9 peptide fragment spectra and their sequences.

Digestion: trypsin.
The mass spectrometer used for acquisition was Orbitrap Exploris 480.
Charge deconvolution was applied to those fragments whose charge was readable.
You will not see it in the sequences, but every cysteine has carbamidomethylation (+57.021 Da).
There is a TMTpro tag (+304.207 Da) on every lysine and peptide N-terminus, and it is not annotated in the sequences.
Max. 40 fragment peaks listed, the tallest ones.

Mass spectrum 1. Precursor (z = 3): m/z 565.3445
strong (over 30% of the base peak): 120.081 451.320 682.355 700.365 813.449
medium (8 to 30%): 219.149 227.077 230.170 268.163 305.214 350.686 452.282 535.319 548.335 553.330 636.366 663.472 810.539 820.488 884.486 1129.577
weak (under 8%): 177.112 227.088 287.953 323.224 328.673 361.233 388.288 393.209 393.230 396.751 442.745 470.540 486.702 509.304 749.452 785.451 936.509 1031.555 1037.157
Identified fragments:
451.320  y1 +K
663.472  y3 +VI
810.539  y4 +F
452.282  b1 +F
553.330  b2 +T
700.365  b3 +M(ox)
813.449  b4 +L
884.486  b5 +A
1031.555  b6 +F
535.319  b2-H2O
636.366  b3-CH4SO
682.355  b3-H2O
749.452  b4-CH4SO
820.488  b5-CH4SO
785.451  a4
120.081  imm F
305.214  intact tag
Plausible peptides:
* FTM(ox)LAFVIK (prob. 99%)
Modified residues: oxidation on M3

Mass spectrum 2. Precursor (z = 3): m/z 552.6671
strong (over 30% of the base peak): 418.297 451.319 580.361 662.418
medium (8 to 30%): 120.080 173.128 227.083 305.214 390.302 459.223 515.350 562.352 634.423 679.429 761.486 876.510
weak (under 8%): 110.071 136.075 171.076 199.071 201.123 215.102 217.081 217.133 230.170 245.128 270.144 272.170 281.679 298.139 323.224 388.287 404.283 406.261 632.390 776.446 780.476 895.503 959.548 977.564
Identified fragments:
451.319  y1 +K
679.429  y3 +ID
780.476  y4 +T
895.503  y5 +D
418.297  b1 +I
515.350  b2 +P
662.418  b3 +F
761.486  b4 +V
876.510  b5 +D
977.564  b6 +T
959.548  b6-H2O
390.302  a1
634.423  a3
199.071  internal-DT-H2O
215.102  internal-VD
217.081  internal-DT
217.133  internal-PF-CO
245.128  internal-PF
459.223  internal-PFVD
120.080  imm F
305.214  intact tag
Plausible peptides:
* IPFVDTIDK (prob. 99%)
Modified residues: only the fixed ones

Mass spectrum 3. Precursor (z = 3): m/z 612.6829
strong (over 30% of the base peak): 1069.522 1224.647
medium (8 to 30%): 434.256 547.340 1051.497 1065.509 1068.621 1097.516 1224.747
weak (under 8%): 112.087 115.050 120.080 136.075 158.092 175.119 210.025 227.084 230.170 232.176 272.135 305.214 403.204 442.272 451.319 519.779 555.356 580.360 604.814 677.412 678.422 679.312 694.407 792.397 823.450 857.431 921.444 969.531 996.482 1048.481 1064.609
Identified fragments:
451.319  y1 +K
580.360  y2 +E
434.256  y5 2+ +STV
442.272  b1 +H
555.356  b2 +L
969.531  b6
519.779  b7-H2O 2+
305.214  intact tag
Plausible peptides:
* HLIGEDSTVEK (prob. 90%)
Modified residues: only the fixed ones

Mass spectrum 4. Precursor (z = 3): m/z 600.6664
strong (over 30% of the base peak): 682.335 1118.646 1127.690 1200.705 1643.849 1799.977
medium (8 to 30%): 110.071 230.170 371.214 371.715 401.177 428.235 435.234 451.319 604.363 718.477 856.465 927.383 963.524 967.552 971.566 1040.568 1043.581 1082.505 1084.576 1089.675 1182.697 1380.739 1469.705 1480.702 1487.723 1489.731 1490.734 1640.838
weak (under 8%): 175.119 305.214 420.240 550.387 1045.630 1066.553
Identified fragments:
451.319  y1 +K
550.387  y2 +V
718.477  y4 +PA
1118.646  y7 +ERD
1380.739  y9 +FD
420.240  b1 +D
682.335  b3 +FD
1082.505  b6 +ERD
1799.977  p
305.214  intact tag
Plausible peptides:
* DFDERDPAVK (prob. 99%)
Modified residues: only the fixed ones

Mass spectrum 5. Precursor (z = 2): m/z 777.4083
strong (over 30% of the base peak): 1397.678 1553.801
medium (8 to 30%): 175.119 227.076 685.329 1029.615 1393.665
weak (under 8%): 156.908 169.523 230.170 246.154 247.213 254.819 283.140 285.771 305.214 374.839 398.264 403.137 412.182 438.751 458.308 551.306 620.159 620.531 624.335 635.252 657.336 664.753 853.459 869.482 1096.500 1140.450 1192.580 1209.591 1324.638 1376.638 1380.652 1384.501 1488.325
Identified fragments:
175.119  y1 +R
246.154  y2 +A
458.308  y4 +IV
869.482  y8
1192.580  y10 +CY
685.329  b3 +GCY
1096.500  b7
1209.591  b8 +I
657.336  a3
1553.801  p
305.214  intact tag
Plausible peptides:
* GCYPGQEIVAR (prob. 99%)
Modified residues: only the fixed ones

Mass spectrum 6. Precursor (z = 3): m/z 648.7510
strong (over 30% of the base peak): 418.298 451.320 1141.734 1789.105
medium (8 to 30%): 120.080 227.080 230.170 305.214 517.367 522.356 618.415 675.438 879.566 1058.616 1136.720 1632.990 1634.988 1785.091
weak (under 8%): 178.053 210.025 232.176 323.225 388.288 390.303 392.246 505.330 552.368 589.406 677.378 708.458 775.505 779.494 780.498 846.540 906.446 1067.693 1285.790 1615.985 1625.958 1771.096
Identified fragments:
451.320  y1 +K
552.368  y2 +T
392.246  b1 +S
505.330  b2 +I
618.415  b3 +L
305.214  intact tag
Plausible peptides:
* SILINKDTK (prob. 90%)
Modified residues: only the fixed ones

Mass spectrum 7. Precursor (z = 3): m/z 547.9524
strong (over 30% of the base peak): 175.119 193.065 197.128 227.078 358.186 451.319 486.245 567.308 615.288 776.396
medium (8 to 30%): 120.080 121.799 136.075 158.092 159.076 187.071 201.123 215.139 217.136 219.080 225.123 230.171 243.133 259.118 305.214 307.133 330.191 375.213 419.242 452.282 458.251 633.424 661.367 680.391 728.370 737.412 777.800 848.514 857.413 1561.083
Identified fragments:
175.119  y1 +R
419.242  y3 +ML
661.367  y5 +IE
776.396  y6 +D
452.282  b1 +F
567.308  b2 +D
680.391  b3 +L
737.412  b4 +G
158.092  y1-NH3
120.080  imm F
305.214  intact tag
Plausible peptides:
* FDLGEDIEMLR (prob. 99%)
Modified residues: only the fixed ones

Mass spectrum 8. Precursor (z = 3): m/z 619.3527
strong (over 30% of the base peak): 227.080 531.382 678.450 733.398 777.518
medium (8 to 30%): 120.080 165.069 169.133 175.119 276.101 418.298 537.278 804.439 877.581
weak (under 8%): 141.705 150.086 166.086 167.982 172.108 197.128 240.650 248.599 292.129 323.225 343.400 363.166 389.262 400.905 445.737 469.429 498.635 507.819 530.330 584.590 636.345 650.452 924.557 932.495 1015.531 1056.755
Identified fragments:
175.119  y1 +R
537.278  y5
636.345  y6 +V
733.398  y7 +P
804.439  y8 +A
932.495  y9 +Q
418.298  b1 +L
531.382  b2 +L
678.450  b3 +F
777.518  b4 +V
924.557  b5 +M(ox)
1015.531  y10-CH4SO
650.452  a3
169.133  internal-PV-CO
197.128  internal-PV
276.101  internal-M(ox)Q
292.129  internal-SGF
363.166  internal-SGFA
120.080  imm F
Plausible peptides:
* LLFVM(ox)QAPVSGFAR (prob. 99%)
Modified residues: oxidation on M5

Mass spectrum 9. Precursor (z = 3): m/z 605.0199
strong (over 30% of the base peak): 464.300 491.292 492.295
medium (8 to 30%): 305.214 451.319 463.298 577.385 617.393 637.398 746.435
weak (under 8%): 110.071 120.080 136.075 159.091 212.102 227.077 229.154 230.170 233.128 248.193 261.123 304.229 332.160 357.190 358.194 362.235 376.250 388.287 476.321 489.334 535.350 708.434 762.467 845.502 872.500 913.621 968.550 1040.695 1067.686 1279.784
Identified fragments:
451.319  y1 +K
637.398  y2 +W
708.434  y3 +A
968.550  y5 +PY
376.250  b1 +A
489.334  b2 +L
617.393  b3 +Q
746.435  b4 +E
845.502  b5 +V
332.160  internal-PYA
136.075  imm Y
159.091  imm W
305.214  intact tag
Plausible peptides:
* ALQEVPYAWK (prob. 99%)
Modified residues: only the fixed ones